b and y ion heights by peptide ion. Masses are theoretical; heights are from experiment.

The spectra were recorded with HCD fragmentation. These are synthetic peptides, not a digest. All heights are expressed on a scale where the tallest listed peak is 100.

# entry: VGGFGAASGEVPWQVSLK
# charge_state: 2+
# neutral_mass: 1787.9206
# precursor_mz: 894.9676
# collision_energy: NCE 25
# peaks
- 857.488 (100) (y7)
- 1229.652 (59) (y11)
- 1300.690 (42) (y12)
- 1142.620 (37) (y10)
- 932.447 (29) (b11)
- 347.229 (27) (y3)
- 956.556 (23) (y8)
- 1428.748 (20) (y14)
- 833.379 (17) (b10)
- 560.283 (15) (b7)
- 489.246 (15) (b6)
- 1085.599 (11) (y9)
- 1371.727 (10) (y13)
- 446.297 (10) (y4)
- 574.356 (9) (y5)
- 147.113 (6) (y1)
- 418.208 (5) (b5)
- 260.197 (5) (y2)
- 214.119 (5) (b3)
- 647.315 (5) (b8)
- 816.923 (5) (y16^2+)
- 1442.706 (5) (b15)
- 1343.638 (4) (b14)
- 361.187 (4) (b4)
- 704.336 (4) (b9)
- 760.435 (3) (y6)
- 1215.579 (3) (b13)
- 788.412 (3) (y15^2+)
- 845.433 (2) (y17^2+)
END

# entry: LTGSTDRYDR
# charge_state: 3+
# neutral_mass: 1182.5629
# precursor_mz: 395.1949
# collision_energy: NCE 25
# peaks
- 535.747 (100) (y9^2+)
- 485.223 (91) (y8^2+)
- 175.119 (11) (y1)
- 305.159 (6) (y4^2+)
- 215.139 (6) (b2)
- 456.712 (3) (y7^2+)
- 413.196 (1) (y6^2+)
- 453.209 (1) (y3)
- 609.310 (1) (y4)
- 362.672 (1) (y5^2+)
- 460.240 (1) (b5)
- 290.146 (1) (y2)
END

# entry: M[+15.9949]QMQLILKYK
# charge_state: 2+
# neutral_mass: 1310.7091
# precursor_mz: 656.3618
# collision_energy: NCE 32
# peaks
- 276.101 (100) (b2)
- 1036.622 (96) (y8)
- 310.176 (93) (y2)
- 147.113 (68) (y1)
- 551.355 (63) (y4)
- 438.271 (56) (y3)
- 407.142 (51) (b3)
- 777.523 (46) (y6)
- 905.582 (45) (y7)
- 664.439 (38) (y5)
- 648.284 (32) (b5)
- 535.200 (26) (b4)
- 761.368 (25) (b6)
- 874.453 (9) (b7)
- 518.815 (6) (y8^2+)
- 1164.681 (6) (y9)
END

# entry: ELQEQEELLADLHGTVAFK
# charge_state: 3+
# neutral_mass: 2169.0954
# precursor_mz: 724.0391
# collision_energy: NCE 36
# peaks
- 622.356 (100) (y6)
- 1058.563 (75) (y10)
- 759.415 (72) (y7)
- 147.113 (64) (y1)
- 987.526 (50) (y9)
- 243.134 (48) (b2)
- 294.181 (44) (y2)
- 1171.647 (40) (y11)
- 872.499 (39) (y8)
- 586.327 (35) (y11^2+)
- 365.218 (32) (y3)
- 380.211 (26) (y7^2+)
- 1284.731 (19) (y12)
- 529.785 (18) (y10^2+)
- 371.193 (16) (b3)
- 464.287 (10) (y4)
- 500.235 (9) (b4)
- 565.334 (9) (y5)
- 494.267 (8) (y9^2+)
END

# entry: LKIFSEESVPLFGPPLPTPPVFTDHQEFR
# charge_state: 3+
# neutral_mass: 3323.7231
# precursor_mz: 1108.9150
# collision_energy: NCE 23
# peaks
- 686.836 (100) (y11^2+)
- 1146.594 (71) (y20^2+)
- 939.481 (46) (y16^2+)
- 1033.556 (42) (b9)
- 1570.765 (40) (y13)
- 785.886 (31) (y13^2+)
- 1372.664 (30) (y11)
- 967.992 (27) (y17^2+)
- 1447.783 (21) (b13)
- 1542.279 (16) (y27^2+)
- 1390.762 (13) (b12)
- 242.186 (13) (b2)
- 1041.526 (12) (y18^2+)
- 355.270 (10) (b3)
- 1485.737 (10) (y26^2+)
- 1275.612 (9) (y10)
- 716.347 (9) (y5)
- 847.456 (9) (b7)
- 1412.203 (9) (y25^2+)
- 1239.644 (7) (y22^2+)
- 1754.973 (7) (b16)
- 772.922 (7) (b14^2+)
- 1196.128 (6) (y21^2+)
- 1243.693 (6) (b11)
- 934.488 (6) (b8)
- 1305.199 (5) (b24^2+)
- 175.119 (5) (y1)
- 1780.902 (5) (y15)
- 1079.490 (5) (y8)
- 1304.166 (5) (y23^2+)
- 718.413 (5) (b6)
- 322.187 (5) (y2)
- 932.422 (4) (y7)
- 1953.073 (4) (b18)
- 579.289 (4) (y4)
- 877.990 (4) (b16^2+)
- 1473.712 (3) (y12)
- 831.374 (3) (y6)
- 1683.849 (3) (y14)
- 1368.687 (3) (y24^2+)
- 1575.813 (3) (b28^2+)
- 890.954 (2) (y15^2+)
- 451.230 (2) (y3)
- 1934.976 (2) (y17)
- 1877.954 (2) (y16)
- 589.371 (2) (b5)
- 638.309 (2) (y10^2+)
END

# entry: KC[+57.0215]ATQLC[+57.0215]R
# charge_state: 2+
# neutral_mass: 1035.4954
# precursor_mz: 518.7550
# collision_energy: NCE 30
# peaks
- 908.408 (100) (y7)
- 748.377 (67) (y6)
- 677.340 (23) (y5)
- 175.119 (17) (y1)
- 289.133 (12) (b2)
- 576.292 (10) (y4)
- 454.707 (10) (y7^2+)
- 448.234 (7) (y3)
END

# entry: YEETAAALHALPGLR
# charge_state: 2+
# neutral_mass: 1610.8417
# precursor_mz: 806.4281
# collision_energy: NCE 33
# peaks
- 763.457 (100) (y7)
- 442.277 (75) (y4)
- 1018.616 (66) (y10)
- 876.541 (60) (y8)
- 626.398 (60) (y6)
- 947.578 (53) (y9)
- 293.113 (49) (b2)
- 175.119 (45) (y1)
- 595.854 (33) (y12^2+)
- 660.375 (31) (y13^2+)
- 555.361 (28) (y5)
- 1089.653 (26) (y11)
- 1319.743 (24) (y13)
- 736.315 (23) (b7)
- 1170.579 (21) (b11)
- 422.156 (18) (b3)
- 1190.700 (17) (y12)
- 1057.495 (16) (b10)
- 509.811 (13) (y10^2+)
- 545.330 (12) (y11^2+)
- 594.241 (11) (b5)
END

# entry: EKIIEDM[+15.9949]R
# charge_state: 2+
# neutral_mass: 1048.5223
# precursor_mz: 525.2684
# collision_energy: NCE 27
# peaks
- 792.392 (100) (y6)
- 679.308 (96) (y5)
- 566.224 (53) (y4)
- 322.154 (52) (y2)
- 371.229 (45) (b3)
- 728.383 (43) (b6)
- 460.747 (26) (y7^2+)
- 258.145 (17) (b2)
- 437.181 (15) (y3)
- 175.119 (3) (y1)
- 613.356 (2) (b5)
- 340.158 (1) (y5^2+)
END

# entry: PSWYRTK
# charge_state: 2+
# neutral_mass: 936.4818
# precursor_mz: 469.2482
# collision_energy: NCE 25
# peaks
- 840.436 (100) (y6)
- 753.404 (81) (y5)
- 567.325 (31) (y4)
- 185.092 (31) (b2)
- 420.722 (21) (y6^2+)
- 377.206 (12) (y5^2+)
- 404.262 (5) (y3)
- 791.383 (4) (b6)
- 371.171 (3) (b3)
- 690.336 (3) (b5)
- 396.195 (3) (b6^2+)
- 147.113 (3) (y1)
- 248.160 (3) (y2)
- 345.672 (1) (b5^2+)
END

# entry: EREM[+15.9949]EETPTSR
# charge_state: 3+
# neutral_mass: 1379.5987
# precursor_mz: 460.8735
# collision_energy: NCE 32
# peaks
- 460.251 (100) (y4)
- 230.629 (30) (y4^2+)
- 561.299 (22) (y5)
- 363.199 (20) (y3)
- 691.272 (17) (b5)
- 820.314 (14) (b6)
- 562.229 (8) (b4)
- 175.119 (6) (y1)
- 921.362 (5) (b7)
- 415.194 (5) (b3)
- 262.151 (4) (y2)
- 690.342 (4) (y6)
- 286.151 (3) (b2)
- 461.185 (2) (b7^2+)
- 281.153 (2) (y5^2+)
- 410.661 (2) (b6^2+)
END

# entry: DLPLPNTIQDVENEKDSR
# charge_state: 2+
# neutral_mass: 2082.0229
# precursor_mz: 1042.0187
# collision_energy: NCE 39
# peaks
- 262.151 (100) (y2)
- 976.469 (61) (y8)
- 1219.555 (53) (y10)
- 1644.782 (48) (y14)
- 1091.496 (46) (y9)
- 326.171 (36) (b3)
- 229.118 (31) (b2)
- 748.358 (29) (y6)
- 877.401 (22) (y7)
- 1332.639 (22) (y11)
- 1433.687 (19) (y12)
- 505.273 (18) (y4)
- 377.178 (12) (y3)
- 175.119 (11) (y1)
- 1547.730 (10) (y13)
- 822.895 (9) (y14^2+)
- 634.315 (8) (y5)
END

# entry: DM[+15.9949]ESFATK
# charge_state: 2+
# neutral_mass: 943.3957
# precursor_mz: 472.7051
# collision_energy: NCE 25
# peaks
- 682.341 (100) (y6)
- 553.298 (43) (y5)
- 263.070 (36) (b2)
- 248.160 (16) (y2)
- 415.192 (16) (y7^2+)
- 147.113 (12) (y1)
- 466.266 (12) (y4)
- 319.198 (11) (y3)
- 392.112 (10) (b3)
- 479.144 (3) (b4)
- 697.250 (3) (b6)
- 798.297 (2) (b7)
END

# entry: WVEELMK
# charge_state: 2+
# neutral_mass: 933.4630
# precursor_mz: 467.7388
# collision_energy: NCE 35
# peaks
- 649.323 (100) (y5)
- 278.153 (97) (y2)
- 748.391 (96) (y6)
- 147.113 (69) (y1)
- 391.237 (49) (y3)
- 520.280 (36) (y4)
- 286.155 (12) (b2)
- 415.198 (4) (b3)
- 544.240 (3) (b4)
END